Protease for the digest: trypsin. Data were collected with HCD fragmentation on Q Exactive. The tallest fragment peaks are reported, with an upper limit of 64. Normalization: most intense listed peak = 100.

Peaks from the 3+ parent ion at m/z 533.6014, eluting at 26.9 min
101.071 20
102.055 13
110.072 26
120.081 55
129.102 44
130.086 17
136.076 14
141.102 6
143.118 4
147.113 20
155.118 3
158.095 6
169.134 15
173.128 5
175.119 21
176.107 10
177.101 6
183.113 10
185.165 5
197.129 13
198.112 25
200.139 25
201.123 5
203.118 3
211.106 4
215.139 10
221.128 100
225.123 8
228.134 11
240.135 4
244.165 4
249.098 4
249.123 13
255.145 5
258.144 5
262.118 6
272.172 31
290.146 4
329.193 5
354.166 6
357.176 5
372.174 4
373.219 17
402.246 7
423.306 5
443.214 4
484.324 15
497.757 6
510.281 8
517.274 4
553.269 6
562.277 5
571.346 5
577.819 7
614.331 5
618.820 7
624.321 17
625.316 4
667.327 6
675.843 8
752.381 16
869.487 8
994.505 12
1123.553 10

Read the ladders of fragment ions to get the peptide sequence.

The 3+ precursor at m/z 533.6014 corresponds to a neutral mass of 1597.782 Da.

Series: y; read from: C-terminus; start: water plus a proton (19.018):
y1 175.119: +156.101 = R
y2 272.172: +97.053 = P
y3 373.219: +101.047 = T
y4 510.281: +137.062 = H
y5 624.321: +114.040 = N
y6 752.381: +128.060 = Q
y 994.505: +242.124 = a gap that could be E + L/I, or K + N
y 1123.553: +129.048 = E
Interval from the last y ion to the full peptide (MH+): 475.24 = an open gap

Combined: <gap 475.24>E<gap 242.124>QNHTPR. These steps give only the mass of each gap.

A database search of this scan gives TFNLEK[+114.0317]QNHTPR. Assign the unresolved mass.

475.24 = TFNL (calculated 475.243)
242.124 = K[+114.0317] (calculated 242.127)
The whole peptide comes to 1597.785 Da, against 1597.782 measured.

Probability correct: 0.90
Interpreted peaks: 101.071 Imm-Q, 102.055 Imm-E, 110.072 Imm-H, 120.081 Imm-F, 158.095 y(1)-NH3+, 175.119 y(1)+, 200.139 int(NL-CO), 221.128 a(2)+, 228.134 int(NL), 249.123 b(2)+, 255.145 y(2)-NH3+, 262.118 int(FN), 272.172 y(2)+, 354.166 int(EK[+114.0317]-H2O), 357.176 int(NLE), 372.174 int(EK[+114.0317]), 373.219 y(3)+, 497.757 y(7)++, 510.281 y(4)+, 553.269 y(8)-H2O++, 562.277 y(8)++, 618.820 y(9)++, 624.321 y(5)+, 667.327 y(10)-NH3++, 675.843 y(10)++, 752.381 y(6)+, 994.505 y(7)+, 1123.553 y(8)+